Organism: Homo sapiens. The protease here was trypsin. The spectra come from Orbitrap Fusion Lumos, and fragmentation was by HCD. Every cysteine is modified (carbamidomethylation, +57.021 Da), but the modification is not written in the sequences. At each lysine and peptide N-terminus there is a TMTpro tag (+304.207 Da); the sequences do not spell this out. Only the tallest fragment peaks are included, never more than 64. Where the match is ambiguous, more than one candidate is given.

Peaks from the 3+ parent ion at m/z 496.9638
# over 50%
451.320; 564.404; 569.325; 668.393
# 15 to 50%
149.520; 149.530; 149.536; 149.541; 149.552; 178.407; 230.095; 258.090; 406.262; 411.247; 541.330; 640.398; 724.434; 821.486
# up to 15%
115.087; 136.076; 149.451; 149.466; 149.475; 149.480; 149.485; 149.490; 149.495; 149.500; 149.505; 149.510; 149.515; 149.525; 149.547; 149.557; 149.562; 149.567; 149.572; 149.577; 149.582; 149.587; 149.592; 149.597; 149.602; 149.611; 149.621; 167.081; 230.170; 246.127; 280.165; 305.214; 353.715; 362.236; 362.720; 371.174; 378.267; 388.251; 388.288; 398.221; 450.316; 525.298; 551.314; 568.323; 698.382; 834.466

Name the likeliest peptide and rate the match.
#1 TYVPCLK (firm)

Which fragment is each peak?
569.325 b2; 451.320 y1; 668.393 b3; 564.404 y2; 406.262 b1; 724.434 y3; 258.090 internal-PC; 821.486 y4; 230.095 internal-PC-CO; 640.398 a3; 411.247 y4++; 541.330 a2; 551.314 b2-H2O; 136.076 immonium Y; 305.214 whole tag; 362.720 y3++; 378.267 a1; 371.174 internal-PCL

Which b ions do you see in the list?
b1, b2 and b3.

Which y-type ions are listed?
y1, y2, y3 and y4.

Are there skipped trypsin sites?
Count: 0.